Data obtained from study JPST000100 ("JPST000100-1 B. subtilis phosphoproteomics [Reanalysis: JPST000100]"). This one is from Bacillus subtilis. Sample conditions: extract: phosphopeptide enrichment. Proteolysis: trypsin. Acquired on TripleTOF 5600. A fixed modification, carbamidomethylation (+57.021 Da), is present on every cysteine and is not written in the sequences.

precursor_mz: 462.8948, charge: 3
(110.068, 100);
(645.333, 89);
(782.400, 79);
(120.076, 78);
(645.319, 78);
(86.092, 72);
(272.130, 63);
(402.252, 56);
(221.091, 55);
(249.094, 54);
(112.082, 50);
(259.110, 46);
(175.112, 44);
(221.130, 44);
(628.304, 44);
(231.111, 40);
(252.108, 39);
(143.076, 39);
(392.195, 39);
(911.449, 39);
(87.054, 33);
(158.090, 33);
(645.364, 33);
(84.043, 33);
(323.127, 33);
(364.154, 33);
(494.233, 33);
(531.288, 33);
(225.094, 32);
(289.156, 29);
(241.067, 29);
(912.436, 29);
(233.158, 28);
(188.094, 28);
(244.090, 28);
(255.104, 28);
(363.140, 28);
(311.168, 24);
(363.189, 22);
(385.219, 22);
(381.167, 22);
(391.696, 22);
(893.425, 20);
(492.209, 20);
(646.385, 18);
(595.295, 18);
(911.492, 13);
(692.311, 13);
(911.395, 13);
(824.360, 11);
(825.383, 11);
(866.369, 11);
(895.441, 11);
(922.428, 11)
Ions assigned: 84.04 [Imm-E-H2O], 87.05 [a1], 158.09 [y1-NH3], 272.13 [y2-NH3], 289.16 [y2], 385.22 [y3-NH3], 391.70 [y6^2+], 402.25 [y3], 531.29 [y4], 628.30 [y5-NH3], 645.33 [y5], 782.40 [y6], 893.43 [y7-H2O], 911.45 [y7]
Top candidate: NTFIEHNEINR (99%)
Elemental formula: C59H91N19O20; Precursor mass error: -4.5 ppm; Intensity explained: 31%; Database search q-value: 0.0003; Species: Bacillus subtilis; Residues whose order the peaks leave open: N1-I4, N10-R11